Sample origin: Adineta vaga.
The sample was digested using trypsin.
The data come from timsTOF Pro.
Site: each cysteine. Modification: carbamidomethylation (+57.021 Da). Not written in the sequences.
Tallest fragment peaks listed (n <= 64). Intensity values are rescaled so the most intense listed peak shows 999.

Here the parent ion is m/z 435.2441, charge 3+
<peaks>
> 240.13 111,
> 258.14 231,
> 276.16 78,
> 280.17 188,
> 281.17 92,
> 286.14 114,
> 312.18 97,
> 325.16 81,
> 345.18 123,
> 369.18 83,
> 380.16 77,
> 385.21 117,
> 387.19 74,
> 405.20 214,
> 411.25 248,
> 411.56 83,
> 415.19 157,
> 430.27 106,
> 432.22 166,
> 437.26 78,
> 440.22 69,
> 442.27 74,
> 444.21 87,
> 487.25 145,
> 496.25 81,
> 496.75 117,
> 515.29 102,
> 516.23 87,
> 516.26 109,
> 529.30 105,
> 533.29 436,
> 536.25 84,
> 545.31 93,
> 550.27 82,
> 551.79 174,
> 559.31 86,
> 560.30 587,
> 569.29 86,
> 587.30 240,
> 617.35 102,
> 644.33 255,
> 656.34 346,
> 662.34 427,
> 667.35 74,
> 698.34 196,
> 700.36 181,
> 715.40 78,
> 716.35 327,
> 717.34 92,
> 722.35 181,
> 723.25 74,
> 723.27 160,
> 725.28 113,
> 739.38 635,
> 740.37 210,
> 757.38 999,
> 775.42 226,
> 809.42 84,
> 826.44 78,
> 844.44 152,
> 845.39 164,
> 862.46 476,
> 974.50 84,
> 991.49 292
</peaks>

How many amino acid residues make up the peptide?
11 residues long.

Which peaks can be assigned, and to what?
  276.16 y2
  405.20 y3
  533.29 y4
  662.34 y5
  775.42 y6
  862.46 y7
  991.49 y8
  496.25 y8^2+
  560.30 y9^2+
  411.56 y10^3+
  442.27 b4
  529.30 b5
  258.14 y2-H2O
  387.19 y3-H2O
  516.26 y4-NH3
  644.33 y5-H2O
  844.44 y7-H2O
  487.25 y8-H2O^2+
  551.79 y9-NH3^2+
  345.18 int(KES)
  516.23 int(EKEE)

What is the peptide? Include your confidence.
ALKESLEKEEK
Est. probability: 99%